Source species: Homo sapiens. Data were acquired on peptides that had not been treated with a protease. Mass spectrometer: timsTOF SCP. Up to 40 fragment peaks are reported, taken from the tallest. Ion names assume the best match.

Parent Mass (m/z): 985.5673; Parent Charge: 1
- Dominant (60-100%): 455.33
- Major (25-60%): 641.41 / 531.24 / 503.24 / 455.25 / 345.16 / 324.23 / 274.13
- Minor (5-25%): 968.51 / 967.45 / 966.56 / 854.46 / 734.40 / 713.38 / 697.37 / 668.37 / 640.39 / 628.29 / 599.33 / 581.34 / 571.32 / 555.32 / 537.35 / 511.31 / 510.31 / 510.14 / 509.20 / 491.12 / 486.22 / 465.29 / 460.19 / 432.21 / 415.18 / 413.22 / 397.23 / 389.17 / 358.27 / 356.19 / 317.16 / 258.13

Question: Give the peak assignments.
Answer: 258.13 [AW internal]; 274.13 [b3]; 317.16 [a4]; 324.23 [PLL internal]; 345.16 [b4]; 358.27 [y3]; 397.23 [WPL internal]; 455.33 [y4]; 503.24 [a5]; 510.31 [WPLL internal]; 531.24 [b5]; 628.29 [b6]; 641.41 [y5]; 854.46 [b8]

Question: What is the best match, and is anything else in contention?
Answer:
* MAAAWPLLL [almost certain]

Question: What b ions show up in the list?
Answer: b3, b4, b5, b6 and b8.

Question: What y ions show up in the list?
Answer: y3, y4 and y5.